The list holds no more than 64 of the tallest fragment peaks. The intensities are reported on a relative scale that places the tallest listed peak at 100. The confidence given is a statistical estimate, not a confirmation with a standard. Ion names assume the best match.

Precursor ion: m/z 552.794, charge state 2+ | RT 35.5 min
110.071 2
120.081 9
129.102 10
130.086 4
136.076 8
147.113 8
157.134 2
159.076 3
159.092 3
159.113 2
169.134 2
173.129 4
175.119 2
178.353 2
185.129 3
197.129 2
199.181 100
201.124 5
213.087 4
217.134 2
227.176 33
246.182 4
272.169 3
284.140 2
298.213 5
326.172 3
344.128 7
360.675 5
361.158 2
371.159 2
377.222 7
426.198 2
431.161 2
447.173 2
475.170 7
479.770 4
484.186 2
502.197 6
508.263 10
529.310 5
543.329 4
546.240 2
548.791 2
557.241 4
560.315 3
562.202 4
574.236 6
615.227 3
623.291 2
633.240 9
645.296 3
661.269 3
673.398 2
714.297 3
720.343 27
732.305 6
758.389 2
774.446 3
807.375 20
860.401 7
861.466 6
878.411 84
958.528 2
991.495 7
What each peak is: 147.113 [y1 +K] | 246.182 [y2 +V] | 377.222 [y3 +M] | 508.263 [y4 +M] | 623.291 [y5 +D] | 720.343 [y6 +P] | 360.675 [y6²⁺] | 807.375 [y7 +S] | 878.411 [y8 +A] | 991.495 [y9 +I] | 227.176 [b2 +LI] | 298.213 [b3 +A] | 129.102 [y1-H2O] | 130.086 [y1-NH3] | 860.401 [y8-H2O] | 199.181 [a2] | 157.134 [internal-IA-CO] | 159.076 [internal-AS] | 185.129 [internal-IA] | 213.087 [internal-PD] | 344.128 [internal-PDM] | 371.159 [internal-ASPD] | 431.161 [internal-SPDM] | 475.170 [internal-PDMM] | 574.236 [internal-PDMMV]
Possible peptides:
1. LIASPDMMVK (confidence 99%)
Modifications: none; Formula: C48H85N11O14S2; Calculated mass: 1103.5719 Da; Bond coverage: 9 of 9; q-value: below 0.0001; Measured neutral mass: 1103.573 Da
Further peaks fit a co-eluting peptide: FPSTLANLSR (2+), giving 175.119 [y1] | 560.315 [y5] | 673.398 [y6] | 774.446 [y7] | 958.528 [y9]

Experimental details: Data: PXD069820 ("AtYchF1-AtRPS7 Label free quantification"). The sample was sourced from Arabidopsis thaliana. The peptides result from digestion with trypsin. For these measurements the instrument was Orbitrap Fusion Lumos and fragmentation was done by HCD.